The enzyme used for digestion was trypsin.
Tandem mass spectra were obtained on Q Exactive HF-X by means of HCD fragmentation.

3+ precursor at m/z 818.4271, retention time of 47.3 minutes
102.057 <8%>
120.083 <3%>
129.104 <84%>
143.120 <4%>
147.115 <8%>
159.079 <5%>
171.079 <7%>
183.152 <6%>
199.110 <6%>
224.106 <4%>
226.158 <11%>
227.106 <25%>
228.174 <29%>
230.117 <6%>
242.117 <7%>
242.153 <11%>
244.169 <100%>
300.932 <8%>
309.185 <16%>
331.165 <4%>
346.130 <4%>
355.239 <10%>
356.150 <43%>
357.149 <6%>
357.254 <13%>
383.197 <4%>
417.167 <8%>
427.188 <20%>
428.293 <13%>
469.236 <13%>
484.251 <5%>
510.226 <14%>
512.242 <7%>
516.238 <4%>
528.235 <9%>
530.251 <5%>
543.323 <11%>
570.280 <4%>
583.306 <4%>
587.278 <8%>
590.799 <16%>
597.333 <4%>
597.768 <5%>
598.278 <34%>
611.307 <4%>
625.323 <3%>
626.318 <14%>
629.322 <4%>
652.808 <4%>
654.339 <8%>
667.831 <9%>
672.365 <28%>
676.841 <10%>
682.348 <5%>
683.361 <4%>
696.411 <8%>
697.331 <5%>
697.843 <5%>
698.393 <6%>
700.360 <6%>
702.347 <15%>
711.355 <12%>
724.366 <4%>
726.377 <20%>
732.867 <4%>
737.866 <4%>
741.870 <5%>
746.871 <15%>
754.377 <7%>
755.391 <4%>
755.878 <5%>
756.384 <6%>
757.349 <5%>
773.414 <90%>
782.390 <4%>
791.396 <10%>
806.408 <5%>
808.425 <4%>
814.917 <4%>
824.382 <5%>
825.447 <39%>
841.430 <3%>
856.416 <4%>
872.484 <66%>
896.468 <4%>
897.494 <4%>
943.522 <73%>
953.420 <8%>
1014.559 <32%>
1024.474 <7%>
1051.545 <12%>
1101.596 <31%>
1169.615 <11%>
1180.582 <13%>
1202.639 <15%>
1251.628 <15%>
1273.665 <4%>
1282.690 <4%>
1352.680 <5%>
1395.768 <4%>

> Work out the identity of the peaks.
147.115 [y1 +K], 244.169 [y2 +P], 357.254 [y3 +L], 428.293 [y4 +A], 543.323 [y5 +D], 672.365 [y6 +E], 773.414 [y7 +T], 872.484 [y8 +V], 943.522 [y9 +A], 1014.559 [y10 +A], 1101.596 [y11 +S], 1202.639 [y12 +T], 814.917 [y16++], 228.174 [b2 +VK], 825.447 [b7], 1051.545 [b9 +PE], 1180.582 [b10 +E], 590.799 [b10++], 1251.628 [b11 +A], 626.318 [b11++], 1352.680 [b12 +T], 676.841 [b12++], 755.878 [b14++ +SA], 791.396 [b15++ +A], 129.104 [y1-H2O], 226.158 [y2-H2O], 756.384 [y7-NH3], 806.408 [y16-NH3++], 808.425 [b7-NH3], 667.831 [b12-H2O++], 711.355 [b13-H2O++], 746.871 [b14-H2O++], 782.390 [b15-H2O++], 159.079 [int SA], 199.110 [int PE-CO], 227.106 [int PE], 230.117 [int SAA], 242.153 [int AAV], 331.165 [int ATSA], 346.130 [int TED], 356.150 [int PEE], 417.167 [int TEDA], 427.188 [int PEEA], 469.236 [int PEEL], 528.235 [int PEEAT], 598.278 [int PEELE], 102.057 [Imm-E]

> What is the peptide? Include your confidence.
VKPEELEPEEATSAAVTEDALPK
Chance of being right: 99%